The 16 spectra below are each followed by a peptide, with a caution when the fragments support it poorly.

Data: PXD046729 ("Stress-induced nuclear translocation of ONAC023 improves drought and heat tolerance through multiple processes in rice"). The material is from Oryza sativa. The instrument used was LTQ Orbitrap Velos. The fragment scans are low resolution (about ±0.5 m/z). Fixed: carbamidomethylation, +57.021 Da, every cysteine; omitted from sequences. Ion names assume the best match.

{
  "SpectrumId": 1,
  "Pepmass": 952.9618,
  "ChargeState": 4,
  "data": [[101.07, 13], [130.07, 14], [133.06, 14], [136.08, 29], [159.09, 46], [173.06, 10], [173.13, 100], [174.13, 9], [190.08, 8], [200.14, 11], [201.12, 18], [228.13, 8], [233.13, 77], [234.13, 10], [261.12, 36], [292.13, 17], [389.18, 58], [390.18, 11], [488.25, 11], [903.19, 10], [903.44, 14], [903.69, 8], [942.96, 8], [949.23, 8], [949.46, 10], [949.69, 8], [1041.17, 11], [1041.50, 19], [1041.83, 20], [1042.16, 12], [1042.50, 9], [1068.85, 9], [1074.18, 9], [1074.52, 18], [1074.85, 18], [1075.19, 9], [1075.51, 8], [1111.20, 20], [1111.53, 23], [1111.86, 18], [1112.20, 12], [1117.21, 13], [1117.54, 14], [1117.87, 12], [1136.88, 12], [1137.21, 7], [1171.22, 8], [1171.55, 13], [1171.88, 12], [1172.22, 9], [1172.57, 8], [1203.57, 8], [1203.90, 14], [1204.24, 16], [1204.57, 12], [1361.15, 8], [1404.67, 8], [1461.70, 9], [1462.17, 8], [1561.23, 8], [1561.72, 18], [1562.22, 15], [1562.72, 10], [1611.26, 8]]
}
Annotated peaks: no ion series assigned
Sequence: no confident match

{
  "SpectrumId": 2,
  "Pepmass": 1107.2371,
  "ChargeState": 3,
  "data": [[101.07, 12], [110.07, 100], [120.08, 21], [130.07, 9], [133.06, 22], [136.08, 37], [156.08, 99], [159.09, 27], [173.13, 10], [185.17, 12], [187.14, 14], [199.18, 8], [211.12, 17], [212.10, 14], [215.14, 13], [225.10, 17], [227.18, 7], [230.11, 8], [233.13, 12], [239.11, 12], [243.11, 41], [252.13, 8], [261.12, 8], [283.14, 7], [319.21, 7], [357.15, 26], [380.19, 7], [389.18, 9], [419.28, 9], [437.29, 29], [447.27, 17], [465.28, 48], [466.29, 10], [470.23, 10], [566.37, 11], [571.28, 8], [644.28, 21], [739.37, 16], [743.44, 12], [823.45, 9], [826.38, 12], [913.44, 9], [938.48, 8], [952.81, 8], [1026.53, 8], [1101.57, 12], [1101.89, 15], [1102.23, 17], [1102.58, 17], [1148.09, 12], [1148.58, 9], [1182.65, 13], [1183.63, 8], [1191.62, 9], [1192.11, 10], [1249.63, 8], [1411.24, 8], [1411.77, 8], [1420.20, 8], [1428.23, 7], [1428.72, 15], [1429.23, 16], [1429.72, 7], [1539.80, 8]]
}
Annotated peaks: no ion series assigned
Sequence: no peptide assigned

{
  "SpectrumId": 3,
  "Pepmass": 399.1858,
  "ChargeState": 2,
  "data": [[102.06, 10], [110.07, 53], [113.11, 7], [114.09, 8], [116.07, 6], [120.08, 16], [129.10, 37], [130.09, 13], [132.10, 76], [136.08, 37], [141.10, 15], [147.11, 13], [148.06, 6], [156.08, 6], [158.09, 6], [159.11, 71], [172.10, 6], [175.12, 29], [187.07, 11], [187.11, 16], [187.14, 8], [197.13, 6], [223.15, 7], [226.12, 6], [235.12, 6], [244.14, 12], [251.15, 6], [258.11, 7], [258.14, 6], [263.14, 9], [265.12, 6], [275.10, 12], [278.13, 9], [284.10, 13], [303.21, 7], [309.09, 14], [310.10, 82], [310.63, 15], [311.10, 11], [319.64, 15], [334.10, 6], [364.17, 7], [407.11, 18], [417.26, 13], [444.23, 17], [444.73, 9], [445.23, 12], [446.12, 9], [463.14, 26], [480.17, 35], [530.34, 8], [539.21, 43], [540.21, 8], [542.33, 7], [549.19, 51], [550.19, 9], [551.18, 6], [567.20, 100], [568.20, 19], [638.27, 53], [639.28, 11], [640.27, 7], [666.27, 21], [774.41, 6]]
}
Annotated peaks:
a1: 102.06
y1-H2O: 129.10
y1: 147.11
y2-H2O: 226.12
y5-H3PO4^2: 235.12
y2: 244.14
y3-NH3 or y5^2: 284.10
y5: 567.20
y6: 666.27
Sequence: EVS[+79.9663]VGPK picked at isotope +2 [95%]
Mods: phosphorylation on S3

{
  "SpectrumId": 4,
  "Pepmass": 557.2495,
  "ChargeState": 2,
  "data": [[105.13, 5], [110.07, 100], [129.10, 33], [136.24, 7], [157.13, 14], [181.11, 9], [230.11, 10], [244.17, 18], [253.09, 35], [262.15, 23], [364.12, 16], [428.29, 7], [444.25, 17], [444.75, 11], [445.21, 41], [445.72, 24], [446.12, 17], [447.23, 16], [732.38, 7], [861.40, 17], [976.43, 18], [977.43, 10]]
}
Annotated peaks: no ion series assigned
Sequence: not identified

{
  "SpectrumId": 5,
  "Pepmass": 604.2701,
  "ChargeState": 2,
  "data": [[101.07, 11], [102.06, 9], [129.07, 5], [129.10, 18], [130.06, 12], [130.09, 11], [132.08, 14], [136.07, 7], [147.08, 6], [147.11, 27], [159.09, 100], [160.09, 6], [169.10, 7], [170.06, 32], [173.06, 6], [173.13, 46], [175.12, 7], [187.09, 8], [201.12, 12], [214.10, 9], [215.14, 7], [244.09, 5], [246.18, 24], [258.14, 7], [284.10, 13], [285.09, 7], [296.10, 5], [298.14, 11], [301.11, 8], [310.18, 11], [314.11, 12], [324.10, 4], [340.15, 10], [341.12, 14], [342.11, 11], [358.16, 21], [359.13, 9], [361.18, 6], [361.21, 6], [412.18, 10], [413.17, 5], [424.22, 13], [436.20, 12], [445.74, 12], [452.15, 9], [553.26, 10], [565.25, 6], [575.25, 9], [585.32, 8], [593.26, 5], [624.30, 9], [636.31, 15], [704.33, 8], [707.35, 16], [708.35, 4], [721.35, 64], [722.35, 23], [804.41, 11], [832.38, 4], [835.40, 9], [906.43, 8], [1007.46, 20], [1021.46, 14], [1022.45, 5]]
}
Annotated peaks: no ion series assigned
Sequence: no reliable match

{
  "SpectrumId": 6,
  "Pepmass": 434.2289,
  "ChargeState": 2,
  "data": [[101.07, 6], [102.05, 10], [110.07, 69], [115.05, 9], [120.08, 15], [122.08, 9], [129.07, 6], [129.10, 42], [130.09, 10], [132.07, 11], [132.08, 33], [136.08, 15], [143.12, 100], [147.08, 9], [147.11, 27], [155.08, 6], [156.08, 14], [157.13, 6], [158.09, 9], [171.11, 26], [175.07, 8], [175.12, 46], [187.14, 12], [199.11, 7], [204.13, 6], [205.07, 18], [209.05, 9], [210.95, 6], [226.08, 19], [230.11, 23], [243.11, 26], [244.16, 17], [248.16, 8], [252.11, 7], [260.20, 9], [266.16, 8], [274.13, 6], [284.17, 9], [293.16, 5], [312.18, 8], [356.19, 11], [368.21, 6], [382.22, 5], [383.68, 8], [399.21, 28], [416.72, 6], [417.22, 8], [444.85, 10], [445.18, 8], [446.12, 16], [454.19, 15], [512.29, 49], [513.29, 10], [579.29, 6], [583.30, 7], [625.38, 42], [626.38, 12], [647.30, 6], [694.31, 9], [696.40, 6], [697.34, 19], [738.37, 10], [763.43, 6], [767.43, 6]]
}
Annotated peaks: no ion series assigned
Sequence: none found

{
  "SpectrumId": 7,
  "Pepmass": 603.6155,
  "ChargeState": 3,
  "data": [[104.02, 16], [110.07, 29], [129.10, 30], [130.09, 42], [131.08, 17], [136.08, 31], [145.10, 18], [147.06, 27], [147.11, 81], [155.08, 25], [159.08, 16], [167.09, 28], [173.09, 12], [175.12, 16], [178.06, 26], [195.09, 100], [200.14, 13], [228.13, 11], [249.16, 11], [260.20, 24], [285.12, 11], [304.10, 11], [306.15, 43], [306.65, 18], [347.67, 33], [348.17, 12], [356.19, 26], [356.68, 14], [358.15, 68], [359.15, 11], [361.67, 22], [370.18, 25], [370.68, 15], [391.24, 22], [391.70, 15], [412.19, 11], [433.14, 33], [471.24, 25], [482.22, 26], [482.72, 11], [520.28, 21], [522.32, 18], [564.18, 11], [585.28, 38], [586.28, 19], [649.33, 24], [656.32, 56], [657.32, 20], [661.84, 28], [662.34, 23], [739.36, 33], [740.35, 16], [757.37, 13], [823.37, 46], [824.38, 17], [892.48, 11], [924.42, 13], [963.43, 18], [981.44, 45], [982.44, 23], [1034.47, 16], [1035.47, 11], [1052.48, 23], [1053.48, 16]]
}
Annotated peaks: no ion series assigned
Sequence: unidentified

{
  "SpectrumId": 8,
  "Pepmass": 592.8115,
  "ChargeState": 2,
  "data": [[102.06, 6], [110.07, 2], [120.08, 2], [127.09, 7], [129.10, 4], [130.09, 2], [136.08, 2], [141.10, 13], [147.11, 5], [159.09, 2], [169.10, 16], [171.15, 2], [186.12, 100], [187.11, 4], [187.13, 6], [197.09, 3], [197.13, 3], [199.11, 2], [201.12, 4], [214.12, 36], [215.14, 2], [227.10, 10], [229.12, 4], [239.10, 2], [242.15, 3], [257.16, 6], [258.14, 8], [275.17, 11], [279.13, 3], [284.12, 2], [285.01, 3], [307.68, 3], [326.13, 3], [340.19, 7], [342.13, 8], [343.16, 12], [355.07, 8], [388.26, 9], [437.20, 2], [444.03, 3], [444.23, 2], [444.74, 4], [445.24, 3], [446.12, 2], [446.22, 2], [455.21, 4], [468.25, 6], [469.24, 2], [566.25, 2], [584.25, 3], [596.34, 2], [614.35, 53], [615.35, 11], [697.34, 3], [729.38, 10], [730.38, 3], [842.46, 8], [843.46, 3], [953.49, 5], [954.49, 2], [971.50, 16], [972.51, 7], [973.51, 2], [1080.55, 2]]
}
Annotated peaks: no ion series assigned
Sequence: unassigned

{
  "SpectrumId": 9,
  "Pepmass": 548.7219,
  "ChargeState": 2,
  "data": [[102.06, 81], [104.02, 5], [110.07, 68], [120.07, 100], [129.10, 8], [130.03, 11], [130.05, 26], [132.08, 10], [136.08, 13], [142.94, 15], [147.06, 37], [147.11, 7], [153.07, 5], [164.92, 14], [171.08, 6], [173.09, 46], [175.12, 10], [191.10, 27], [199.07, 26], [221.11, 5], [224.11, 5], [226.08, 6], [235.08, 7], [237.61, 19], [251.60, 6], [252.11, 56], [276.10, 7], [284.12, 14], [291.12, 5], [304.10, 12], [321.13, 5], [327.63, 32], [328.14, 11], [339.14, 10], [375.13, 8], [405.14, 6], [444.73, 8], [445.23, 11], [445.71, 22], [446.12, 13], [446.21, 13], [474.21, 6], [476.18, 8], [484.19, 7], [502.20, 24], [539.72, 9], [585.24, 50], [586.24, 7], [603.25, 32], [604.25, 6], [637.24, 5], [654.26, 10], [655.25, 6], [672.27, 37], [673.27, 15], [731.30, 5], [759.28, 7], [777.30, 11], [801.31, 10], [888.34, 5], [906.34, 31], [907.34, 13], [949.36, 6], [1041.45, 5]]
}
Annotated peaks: no ion series assigned
Sequence: no peptide assigned

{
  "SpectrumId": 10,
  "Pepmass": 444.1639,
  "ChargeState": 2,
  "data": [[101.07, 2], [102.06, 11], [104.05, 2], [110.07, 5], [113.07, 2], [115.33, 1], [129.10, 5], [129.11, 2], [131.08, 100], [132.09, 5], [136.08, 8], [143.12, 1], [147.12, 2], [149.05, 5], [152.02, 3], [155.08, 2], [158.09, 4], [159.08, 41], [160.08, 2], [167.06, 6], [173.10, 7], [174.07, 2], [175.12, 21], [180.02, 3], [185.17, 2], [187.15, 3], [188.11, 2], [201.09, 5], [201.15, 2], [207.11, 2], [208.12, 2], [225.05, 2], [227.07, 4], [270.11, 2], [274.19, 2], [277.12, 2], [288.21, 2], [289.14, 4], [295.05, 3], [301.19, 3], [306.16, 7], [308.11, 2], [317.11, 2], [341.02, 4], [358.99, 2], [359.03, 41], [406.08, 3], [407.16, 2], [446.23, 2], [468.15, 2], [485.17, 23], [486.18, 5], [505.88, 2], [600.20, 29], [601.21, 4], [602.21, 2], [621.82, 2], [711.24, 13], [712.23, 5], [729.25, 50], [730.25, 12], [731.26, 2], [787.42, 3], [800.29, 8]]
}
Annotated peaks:
y1-H2O: 129.10
a2: 131.08
y1: 147.12
b2: 159.08
y4: 485.17
y4 isotope: 486.18
y5: 600.20
y5 isotope: 601.21
y6-H2O: 711.24
y6: 729.25
y6 isotope: 730.25
Sequence: GTEDGNS[+79.9663]K [95%]
Mods: phosphorylation on S7 | Error: +7.1 ppm

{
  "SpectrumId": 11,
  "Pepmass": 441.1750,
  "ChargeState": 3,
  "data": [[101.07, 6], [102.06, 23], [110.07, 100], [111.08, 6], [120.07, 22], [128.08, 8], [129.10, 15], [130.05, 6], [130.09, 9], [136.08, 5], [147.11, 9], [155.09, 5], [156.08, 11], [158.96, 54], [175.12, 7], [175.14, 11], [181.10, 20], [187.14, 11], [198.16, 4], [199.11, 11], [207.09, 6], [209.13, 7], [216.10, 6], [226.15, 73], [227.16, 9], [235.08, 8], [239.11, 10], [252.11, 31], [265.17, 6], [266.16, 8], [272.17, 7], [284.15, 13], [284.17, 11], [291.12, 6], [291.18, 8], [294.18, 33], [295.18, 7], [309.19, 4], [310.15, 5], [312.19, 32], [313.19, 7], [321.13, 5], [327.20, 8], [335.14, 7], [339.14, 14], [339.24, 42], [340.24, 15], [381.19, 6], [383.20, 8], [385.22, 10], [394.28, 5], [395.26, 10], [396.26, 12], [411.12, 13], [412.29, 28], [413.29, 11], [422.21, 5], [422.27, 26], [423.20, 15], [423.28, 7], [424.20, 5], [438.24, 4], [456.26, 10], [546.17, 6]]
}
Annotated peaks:
H immonium: 110.07
y1: 175.14
a1: 216.10
b3-H3PO4^2: 235.08
y7^3: 252.11
b3^2: 284.15
y2-H2O: 294.18
y2: 312.19
b2: 411.12
y4-H2O: 422.27
Sequence: Y[+79.9663]S[+79.9663]RAQNGAHR picked at isotope +2 [50%] or Y[+79.9663]S[+79.9663]RAQN[+0.9840]GAHR picked at isotope +1 [40%] or Y[+79.9663]S[+79.9663]RAQ[+0.9840]NGAHR picked at isotope +1 [5%]
Either deamidation, or the instrument picked a heavier isotope.

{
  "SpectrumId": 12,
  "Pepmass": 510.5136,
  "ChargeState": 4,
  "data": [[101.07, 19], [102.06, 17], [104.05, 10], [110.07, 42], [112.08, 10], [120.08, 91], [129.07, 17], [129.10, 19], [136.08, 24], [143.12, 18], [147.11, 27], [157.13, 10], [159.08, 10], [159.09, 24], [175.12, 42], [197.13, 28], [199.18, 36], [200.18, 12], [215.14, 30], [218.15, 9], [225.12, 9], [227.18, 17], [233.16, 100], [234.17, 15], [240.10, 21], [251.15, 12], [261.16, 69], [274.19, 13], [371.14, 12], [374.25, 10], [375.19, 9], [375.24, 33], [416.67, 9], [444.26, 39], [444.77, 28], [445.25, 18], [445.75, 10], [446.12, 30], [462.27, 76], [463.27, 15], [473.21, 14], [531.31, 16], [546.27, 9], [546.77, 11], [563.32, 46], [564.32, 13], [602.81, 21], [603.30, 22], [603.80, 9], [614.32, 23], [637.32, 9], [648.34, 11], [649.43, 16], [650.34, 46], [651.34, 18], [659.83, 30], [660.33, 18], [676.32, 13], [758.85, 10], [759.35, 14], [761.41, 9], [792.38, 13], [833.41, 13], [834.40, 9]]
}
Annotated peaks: no ion series assigned
Sequence: no reliable match

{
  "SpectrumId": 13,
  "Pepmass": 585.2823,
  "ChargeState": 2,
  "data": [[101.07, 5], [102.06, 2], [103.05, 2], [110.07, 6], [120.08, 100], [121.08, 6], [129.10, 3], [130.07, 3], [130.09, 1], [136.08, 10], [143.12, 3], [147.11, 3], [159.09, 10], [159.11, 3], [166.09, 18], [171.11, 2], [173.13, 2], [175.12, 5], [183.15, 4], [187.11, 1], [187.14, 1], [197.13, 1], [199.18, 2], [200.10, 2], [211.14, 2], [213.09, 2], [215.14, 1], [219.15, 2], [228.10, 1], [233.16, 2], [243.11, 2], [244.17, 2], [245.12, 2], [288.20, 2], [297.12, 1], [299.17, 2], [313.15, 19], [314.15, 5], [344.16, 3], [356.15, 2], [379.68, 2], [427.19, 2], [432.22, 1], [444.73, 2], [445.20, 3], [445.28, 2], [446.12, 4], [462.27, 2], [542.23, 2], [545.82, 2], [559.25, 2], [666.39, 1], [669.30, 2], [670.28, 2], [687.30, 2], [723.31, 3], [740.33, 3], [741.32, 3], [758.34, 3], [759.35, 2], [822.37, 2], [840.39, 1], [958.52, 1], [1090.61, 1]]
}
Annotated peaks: no ion series assigned
Sequence: not identified

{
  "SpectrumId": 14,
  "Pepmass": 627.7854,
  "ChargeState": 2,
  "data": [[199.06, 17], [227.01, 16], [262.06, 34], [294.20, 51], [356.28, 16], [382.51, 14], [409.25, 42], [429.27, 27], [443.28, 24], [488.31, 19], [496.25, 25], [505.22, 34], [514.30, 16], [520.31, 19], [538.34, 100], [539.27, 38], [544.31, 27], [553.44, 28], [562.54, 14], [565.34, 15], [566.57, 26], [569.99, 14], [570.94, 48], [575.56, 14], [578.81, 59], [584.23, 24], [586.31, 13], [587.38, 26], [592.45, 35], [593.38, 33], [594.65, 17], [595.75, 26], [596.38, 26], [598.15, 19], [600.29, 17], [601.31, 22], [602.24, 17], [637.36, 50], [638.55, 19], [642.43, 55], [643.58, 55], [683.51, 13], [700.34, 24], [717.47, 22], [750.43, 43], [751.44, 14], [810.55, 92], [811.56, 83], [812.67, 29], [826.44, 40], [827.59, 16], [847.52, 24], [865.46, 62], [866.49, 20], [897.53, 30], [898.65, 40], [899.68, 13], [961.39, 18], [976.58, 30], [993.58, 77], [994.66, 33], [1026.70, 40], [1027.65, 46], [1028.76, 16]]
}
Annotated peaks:
y2: 262.06
y3: 443.28
b4: 584.23
b5: 683.51
y6: 826.44
y6 isotope: 827.59
y7: 993.58
y7 isotope: 994.66
Sequence: FLS[+79.9663]RVKT[+79.9663]DK picked at isotope +1 [99%]
Mods: phosphorylation on S3 and phosphorylation on T7

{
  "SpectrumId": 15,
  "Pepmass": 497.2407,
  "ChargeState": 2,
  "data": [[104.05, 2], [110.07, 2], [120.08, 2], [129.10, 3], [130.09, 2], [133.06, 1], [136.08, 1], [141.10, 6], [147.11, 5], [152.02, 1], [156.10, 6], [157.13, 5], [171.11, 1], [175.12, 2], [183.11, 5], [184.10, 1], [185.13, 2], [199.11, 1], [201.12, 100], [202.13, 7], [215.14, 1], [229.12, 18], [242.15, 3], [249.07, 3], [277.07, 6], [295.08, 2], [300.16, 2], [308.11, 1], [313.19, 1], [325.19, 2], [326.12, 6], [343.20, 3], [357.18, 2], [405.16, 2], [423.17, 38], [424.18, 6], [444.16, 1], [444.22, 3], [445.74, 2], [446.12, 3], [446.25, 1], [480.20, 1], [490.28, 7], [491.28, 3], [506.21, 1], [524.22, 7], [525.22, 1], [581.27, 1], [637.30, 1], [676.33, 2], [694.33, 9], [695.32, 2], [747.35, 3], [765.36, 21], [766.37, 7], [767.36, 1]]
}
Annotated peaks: no ion series assigned
Sequence: unknown

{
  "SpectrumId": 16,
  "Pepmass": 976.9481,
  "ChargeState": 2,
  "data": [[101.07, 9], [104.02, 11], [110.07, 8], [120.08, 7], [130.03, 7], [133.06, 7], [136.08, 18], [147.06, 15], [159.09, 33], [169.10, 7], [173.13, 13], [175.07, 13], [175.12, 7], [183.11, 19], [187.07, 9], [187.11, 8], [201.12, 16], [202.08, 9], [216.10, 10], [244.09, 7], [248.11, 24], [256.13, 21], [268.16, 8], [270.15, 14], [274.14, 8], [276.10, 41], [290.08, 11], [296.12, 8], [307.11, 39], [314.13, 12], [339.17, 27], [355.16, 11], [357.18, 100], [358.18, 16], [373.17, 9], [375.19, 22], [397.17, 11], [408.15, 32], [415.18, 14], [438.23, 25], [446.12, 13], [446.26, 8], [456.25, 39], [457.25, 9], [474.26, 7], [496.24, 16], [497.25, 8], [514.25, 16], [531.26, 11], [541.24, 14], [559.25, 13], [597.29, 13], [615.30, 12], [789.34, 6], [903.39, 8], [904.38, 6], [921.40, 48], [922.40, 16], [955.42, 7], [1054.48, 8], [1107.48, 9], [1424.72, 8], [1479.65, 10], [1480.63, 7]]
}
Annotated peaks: no ion series assigned
Sequence: not identified